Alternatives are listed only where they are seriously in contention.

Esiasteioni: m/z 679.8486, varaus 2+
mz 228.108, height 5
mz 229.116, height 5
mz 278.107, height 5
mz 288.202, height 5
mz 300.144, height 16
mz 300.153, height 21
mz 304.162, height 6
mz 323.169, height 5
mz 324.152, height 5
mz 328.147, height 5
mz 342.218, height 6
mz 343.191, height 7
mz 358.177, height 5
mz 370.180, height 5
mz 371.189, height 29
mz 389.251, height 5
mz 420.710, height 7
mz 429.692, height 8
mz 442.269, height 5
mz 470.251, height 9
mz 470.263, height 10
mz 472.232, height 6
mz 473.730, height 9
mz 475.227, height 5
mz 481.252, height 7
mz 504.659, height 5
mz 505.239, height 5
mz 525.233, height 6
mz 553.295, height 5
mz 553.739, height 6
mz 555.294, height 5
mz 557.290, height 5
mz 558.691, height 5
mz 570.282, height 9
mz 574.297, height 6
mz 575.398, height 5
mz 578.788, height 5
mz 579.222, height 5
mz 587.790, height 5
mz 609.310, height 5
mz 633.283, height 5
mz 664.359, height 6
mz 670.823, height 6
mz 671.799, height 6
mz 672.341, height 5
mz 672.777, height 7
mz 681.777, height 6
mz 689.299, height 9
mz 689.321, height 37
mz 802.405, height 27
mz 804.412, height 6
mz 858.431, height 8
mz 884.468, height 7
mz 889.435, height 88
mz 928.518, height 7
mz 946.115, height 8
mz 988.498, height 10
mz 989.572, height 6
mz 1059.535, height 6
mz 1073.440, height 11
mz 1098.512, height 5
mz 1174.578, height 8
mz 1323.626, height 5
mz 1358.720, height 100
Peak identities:
y4	475.227
y5	574.297
y6	689.321
y7	802.405
y8	889.435
y9	988.498
y10	1059.535
y11	1174.578
y11 2+	587.790
b3	300.153
b4	371.189
b5	470.263
b6	557.290
b9	884.468
y11-H2O 2+	578.788
a5	442.269
internal-LD	229.116
Peptide call: ALDAVSLDVNRGE
Confidence: confident
Other candidates: none found
PTMs: none; Chemical formula: C56H95N17O22; Calculated mass: 1357.6838 Da; Mass error: -0.8 ppm; Share of listed intensity explained: 42%; Source protein: Phosphonates import ATP-binding protein PhnC (phnC, Q9AB70); Taxon: Caulobacter vibrioides; Order taken from the database: A1-L2, N10-E13

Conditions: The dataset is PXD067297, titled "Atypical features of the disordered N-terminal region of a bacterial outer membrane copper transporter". Sample species: Caulobacter vibrioides NA1000. Protease for the digest: trypsin. MS instrument: timsTOF Pro.